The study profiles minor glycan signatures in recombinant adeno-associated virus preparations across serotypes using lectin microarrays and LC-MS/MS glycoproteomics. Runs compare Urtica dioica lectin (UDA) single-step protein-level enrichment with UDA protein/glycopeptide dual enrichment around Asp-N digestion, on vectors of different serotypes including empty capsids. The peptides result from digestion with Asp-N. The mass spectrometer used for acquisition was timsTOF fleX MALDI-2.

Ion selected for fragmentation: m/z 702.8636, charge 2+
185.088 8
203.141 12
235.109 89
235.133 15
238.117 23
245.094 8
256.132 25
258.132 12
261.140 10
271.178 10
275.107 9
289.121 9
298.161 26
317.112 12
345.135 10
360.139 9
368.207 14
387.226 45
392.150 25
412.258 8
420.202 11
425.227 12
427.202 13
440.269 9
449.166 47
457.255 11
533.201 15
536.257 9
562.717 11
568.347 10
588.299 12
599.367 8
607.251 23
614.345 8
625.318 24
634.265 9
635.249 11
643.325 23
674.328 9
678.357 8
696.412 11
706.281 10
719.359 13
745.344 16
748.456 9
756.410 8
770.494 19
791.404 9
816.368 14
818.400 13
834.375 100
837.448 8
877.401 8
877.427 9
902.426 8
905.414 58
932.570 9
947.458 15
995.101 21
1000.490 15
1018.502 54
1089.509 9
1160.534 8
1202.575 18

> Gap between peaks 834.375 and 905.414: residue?
The difference is 71.039, which corresponds to alanine (A), residue mass 71.037.

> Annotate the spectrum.
y2 +AL	203.14
y4 +PS	387.23
b3 +DFE	392.15
b4 +G	449.17
b5 +W	635.25
b7 +KA	834.38
b8 +A	905.41
b9 +I	1018.50
b11 +PS	1202.58
b2-H2O	245.09
b6-H2O	745.34
b7-H2O	816.37
b9-H2O	1000.49
a2	235.11
a5	607.25
a8	877.43
int PSA-H2O	238.12
int PSA	256.13
int KAA	271.18
int WKAA	457.26

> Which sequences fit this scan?
DFEGWKAAIPSAL (0.99)

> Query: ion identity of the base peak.
m/z 834.375 is assigned as b7, that is, the first 7 residues (DFEGWKA), charge 1+.

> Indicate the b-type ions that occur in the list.
b3, b4, b5, b7, b8, b9 and b11.